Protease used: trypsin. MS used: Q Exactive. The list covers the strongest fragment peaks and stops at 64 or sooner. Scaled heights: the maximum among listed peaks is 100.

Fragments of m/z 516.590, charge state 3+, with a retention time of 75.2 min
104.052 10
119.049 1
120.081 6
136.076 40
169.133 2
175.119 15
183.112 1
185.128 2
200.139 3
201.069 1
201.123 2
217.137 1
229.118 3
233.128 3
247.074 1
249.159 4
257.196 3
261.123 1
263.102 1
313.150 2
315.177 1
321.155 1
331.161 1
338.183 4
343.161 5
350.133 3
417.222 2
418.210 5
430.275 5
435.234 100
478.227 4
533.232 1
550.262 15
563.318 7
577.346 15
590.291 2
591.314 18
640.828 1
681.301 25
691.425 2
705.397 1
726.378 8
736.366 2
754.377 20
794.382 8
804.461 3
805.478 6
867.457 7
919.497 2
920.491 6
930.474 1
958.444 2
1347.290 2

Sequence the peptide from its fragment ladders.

With m/z 516.590 and charge 3+, the precursor has a neutral mass of 1546.748 Da.

Here is the y series, read from the C-terminus and starting from water plus a proton (19.018):
y1 175.119: +156.101 = R
y2 338.183: +163.064 = Y
y3 435.234: +97.051 = P
y4 550.262: +115.028 = D
y5 681.301: +131.039 = M
y6 794.382: +113.081 = L/I
Last y ion to MH+: 753.37 = residues not identified by this step

b ladder (N-terminus first), start = proton (1.007):
b ion 331.161: +330.154 = residues not identified by this step
b ion 478.227: +147.066 = F
b ion 591.314: +113.087 = L/I
b ion 754.377: +163.063 = Y
b ion 867.457: +113.080 = L/I

These steps get as far as [gap 330.154]FLYLMDPYR, leaving the gaps open. L = Leu or Ile.

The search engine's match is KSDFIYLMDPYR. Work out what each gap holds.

330.154: KSD, 330.154 by calculation
The whole peptide comes to 1546.749 Da, against 1546.748 measured.

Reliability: 0.99
Fragment annotation:
104.052 Imm-M
120.081 Imm-F
136.076 Imm-Y
175.119 y1+
233.128 internal-PY-CO
247.074 internal-MD
261.123 internal-PY
263.102 internal-DF
313.150 b3-H2O+
321.155 y2-NH3+
331.161 b3+
338.183 y2+
350.133 internal-SDF
417.222 y3-H2O+
418.210 y3-NH3+
435.234 y3+
478.227 b4+
533.232 y4-NH3+
550.262 y4+
563.318 a5+
591.314 b5+
681.301 y5+
726.378 a6+
736.366 b6-H2O+
754.377 b6+
794.382 y6+
867.457 b7+
Another precursor seems to contribute: IDNIFAALR (2+, m/z 516.80): b2+ 229.118, b3+ 343.161, y4+ 430.275, y5+ 577.346, y8+ 919.497